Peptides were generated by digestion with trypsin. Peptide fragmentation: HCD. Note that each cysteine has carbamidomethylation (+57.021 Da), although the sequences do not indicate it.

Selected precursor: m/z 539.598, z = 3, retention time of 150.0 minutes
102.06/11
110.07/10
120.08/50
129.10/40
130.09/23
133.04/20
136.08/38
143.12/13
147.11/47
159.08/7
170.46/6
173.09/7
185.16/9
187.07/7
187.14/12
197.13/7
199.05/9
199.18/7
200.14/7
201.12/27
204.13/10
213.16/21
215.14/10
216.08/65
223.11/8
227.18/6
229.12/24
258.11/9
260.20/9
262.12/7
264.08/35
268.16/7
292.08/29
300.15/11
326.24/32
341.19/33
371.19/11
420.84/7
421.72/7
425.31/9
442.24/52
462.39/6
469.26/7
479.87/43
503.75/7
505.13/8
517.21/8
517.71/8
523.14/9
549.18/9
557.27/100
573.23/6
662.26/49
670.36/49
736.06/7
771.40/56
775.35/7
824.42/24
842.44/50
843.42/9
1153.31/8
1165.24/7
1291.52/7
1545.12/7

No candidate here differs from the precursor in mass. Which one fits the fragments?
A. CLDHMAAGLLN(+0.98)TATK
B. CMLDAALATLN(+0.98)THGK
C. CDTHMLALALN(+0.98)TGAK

B fits best.

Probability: 99%
Peak annotations:
110.07 → imm H
129.10 → y1-18
130.09 → y1-17
133.04 → a1
147.11 → y1
159.08 → DA-28 internal
173.09 → AT internal
187.07 → DA internal
187.14 → TL-28 internal
197.13 → TL-18 internal
201.12 → LD-28 internal
204.13 → y2
215.14 → TL internal
229.12 → LD internal
258.11 → DAA internal
264.08 → a2
292.08 → b2
300.15 → LDA internal
341.19 → y3
371.19 → LDAA internal
421.72 → y8^2+
442.24 → y4
469.26 → y9-18^2+
557.27 → y5
662.26 → b6
670.36 → y6
771.40 → y7
775.35 → b7
824.42 → y8-18
842.44 → y8